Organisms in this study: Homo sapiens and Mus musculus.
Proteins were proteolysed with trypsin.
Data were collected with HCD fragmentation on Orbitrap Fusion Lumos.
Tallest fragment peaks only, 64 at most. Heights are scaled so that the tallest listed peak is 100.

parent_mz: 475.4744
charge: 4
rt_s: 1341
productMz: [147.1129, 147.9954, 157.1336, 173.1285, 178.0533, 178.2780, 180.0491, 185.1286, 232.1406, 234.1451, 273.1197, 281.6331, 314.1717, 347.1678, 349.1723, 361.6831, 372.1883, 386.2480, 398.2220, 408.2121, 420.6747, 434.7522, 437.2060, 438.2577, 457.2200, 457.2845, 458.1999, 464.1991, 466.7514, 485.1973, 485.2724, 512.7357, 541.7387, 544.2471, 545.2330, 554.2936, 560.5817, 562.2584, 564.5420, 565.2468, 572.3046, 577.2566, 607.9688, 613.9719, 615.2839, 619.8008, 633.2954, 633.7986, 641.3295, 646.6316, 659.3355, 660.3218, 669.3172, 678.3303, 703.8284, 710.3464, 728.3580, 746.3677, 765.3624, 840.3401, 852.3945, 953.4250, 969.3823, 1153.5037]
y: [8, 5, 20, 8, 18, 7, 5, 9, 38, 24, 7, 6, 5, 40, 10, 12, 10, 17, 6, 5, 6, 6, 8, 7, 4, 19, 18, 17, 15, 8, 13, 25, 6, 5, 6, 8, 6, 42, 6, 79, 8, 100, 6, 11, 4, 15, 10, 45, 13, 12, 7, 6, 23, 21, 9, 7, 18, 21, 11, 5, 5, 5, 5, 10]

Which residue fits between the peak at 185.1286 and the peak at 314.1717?
They sit 129.0431 apart, and that matches glutamate (E) (residue mass 129.0426).

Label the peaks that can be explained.
y2 at 232.1406, y3 at 347.1678, y5 at 562.2584, y5²⁺ at 281.6331, y6 at 633.2954, b2 at 185.1286, b3 at 314.1717, b9²⁺ at 512.7357, b10 at 1153.5037, b10²⁺ at 577.2566, b11²⁺ at 633.7986, b12²⁺ at 669.3172, y4-H2O at 457.2200, y4-NH3 at 458.1999, y5-H2O at 544.2471, y5-NH3 at 545.2330, y5-NH3²⁺ at 273.1197, y6-H2O at 615.2839, b13-H2O²⁺ at 703.8284, a2 at 157.1336

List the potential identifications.
ALEAHC[+57.0215]RADELASQDGR [very strong]

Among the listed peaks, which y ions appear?
y2, y3, y5 and y6.

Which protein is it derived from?
Serine/threonine-protein phosphatase 2A 56 kDa regulatory subunit gamma isoform (PPP2R5C, Q13362, Homo sapiens), residues 508 to 524.

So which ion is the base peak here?
m/z 577.2566: b10²⁺, the first 10 residues (ALEAHCRADE), charge 2+.